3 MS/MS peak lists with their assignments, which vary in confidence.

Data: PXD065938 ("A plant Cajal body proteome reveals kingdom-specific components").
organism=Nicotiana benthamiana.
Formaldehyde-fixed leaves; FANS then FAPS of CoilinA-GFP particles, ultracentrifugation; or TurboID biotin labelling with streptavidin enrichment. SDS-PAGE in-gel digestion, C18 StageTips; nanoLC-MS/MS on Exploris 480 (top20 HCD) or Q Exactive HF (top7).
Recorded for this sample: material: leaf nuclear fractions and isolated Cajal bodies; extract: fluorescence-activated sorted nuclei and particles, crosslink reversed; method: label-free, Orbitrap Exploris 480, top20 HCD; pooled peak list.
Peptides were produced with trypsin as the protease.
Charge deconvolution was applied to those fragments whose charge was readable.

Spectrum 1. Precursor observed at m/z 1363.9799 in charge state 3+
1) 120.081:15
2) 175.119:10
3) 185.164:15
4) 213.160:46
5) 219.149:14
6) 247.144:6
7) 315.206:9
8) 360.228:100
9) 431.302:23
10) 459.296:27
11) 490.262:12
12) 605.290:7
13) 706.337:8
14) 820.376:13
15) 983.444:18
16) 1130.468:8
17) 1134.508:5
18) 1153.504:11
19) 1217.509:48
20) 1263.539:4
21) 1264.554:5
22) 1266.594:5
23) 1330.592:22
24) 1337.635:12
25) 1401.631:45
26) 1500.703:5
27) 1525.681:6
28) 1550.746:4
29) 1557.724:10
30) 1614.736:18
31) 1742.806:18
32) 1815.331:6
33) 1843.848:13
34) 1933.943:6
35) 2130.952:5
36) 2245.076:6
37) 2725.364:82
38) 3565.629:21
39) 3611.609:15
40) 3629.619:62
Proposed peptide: LVFVPEGTDEKTEFEVYNFTGAGGVALSM[Oxidation]YNTDESVR at M+2
How sure: high
Molecular formula: C181H271N43O63S | Calculated monoisotopic mass: 4086.9045 Da | Order not shown by the fragments: L1-V2, P5-V16, Y17-F19, G21-A22, E34-V36
Assigned peaks:
y1	175.119
y4	490.262
y5	605.290
y6	706.337
y7	820.376
y8	983.444
y9	1130.468
y10	1217.509
y11	1330.592
y12	1401.631
y13	1500.703
y14	1557.724
y15	1614.736
y17	1742.806
y18	1843.848
y21^2	1134.508
y33	3629.619
y33^2	1815.331
b2	213.160
b3	360.228
b4	459.296
b19	2245.076
y10-CH4SO	1153.504
y11-CH4SO	1266.594
y12-CH4SO	1337.635
y15-CH4SO	1550.746
y33-CH4SO	3565.629
y33-H2O	3611.609
a2	185.164
a4	431.302
int(VF-CO)	219.149
int(VF)	247.144
immonium F	120.081

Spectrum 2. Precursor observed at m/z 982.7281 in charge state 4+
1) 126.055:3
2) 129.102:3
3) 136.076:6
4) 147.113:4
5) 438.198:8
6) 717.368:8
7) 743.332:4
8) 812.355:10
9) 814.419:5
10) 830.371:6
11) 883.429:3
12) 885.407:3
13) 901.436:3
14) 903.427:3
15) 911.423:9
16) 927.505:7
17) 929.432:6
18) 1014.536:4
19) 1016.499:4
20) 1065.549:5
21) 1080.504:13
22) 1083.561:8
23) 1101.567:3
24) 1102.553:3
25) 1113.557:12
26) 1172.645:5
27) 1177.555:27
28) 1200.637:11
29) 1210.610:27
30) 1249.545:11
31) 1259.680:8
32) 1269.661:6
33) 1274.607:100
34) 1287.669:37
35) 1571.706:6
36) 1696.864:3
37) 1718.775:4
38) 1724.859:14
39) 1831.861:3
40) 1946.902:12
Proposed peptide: RPTGFSAPISSVSPPDGAPPPSSYNSVPPPM[Oxidation]DDFQLAK at M+1
How sure: medium
Lower-ranked matches: RPTGFSAPISSVSPPDGAPPPSSYN[Deamidated]SVPPPM[Oxidation]DDFQLAK [very low]; RPTGFSAPISSVSPPDGAPPPSSYNSVPPP[Oxidation]MDDFQLAK at M+1 [very low]
Assigned peaks for the first candidate:
y1	147.113
y9	1080.504
y10	1177.555
y11	1274.607
b7	717.368
b8	814.419
b9	927.505
b10	1014.536
b11	1101.567
b12	1200.637
b13	1287.669
b18	1724.859
y1-H2O	129.102
y9-CH4SO	1016.499
y10-CH4SO	1113.557
y11-CH4SO	1210.610
b11-H2O	1083.561
b13-H2O	1269.661
a12	1172.645
a13	1259.680
a18	1696.864
int(PPDGA)	438.198
immonium Y	136.076
b11 isotope	1102.553

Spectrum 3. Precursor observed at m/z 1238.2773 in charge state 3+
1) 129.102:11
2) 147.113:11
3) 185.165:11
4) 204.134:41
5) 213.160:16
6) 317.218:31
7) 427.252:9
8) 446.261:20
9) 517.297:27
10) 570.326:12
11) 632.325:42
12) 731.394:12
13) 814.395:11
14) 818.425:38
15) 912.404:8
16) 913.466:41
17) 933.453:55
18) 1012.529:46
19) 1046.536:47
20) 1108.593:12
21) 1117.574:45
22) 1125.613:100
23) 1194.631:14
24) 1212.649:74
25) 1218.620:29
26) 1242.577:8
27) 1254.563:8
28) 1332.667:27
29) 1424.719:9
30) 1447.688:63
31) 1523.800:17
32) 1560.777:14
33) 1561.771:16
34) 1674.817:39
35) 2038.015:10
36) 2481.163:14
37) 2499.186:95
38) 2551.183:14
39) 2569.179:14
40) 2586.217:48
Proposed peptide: VLVDEKNDVISPDVGNDNLNLDNTALDSVDAEIGK at M+2
How sure: fairly high
Molecular formula: C156H256N42O62 | Calculated monoisotopic mass: 3709.8170 Da | Order not shown by the fragments: V1-L2, V3-D4, E5-D8, P12-D13, G15-L19
Assigned peaks:
y1	147.113
y2	204.134
y3	317.218
y4	446.261
y5	517.297
y6	632.325
y7	731.394
y8	818.425
y9	933.453
y10	1046.536
y11	1117.574
y12	1218.620
y13	1332.667
y14	1447.688
y15	1560.777
y16	1674.817
y24	2499.186
y25	2586.217
b2	213.160
b4	427.252
b8	913.466
b9	1012.529
b10	1125.613
b11	1212.649
b13	1424.719
b14	1523.800
y1-H2O	129.102
y24-H2O	2481.163
y25-NH3	2569.179
b10-NH3	1108.593
b11-H2O	1194.631
a2	185.165
y15 isotope	1561.771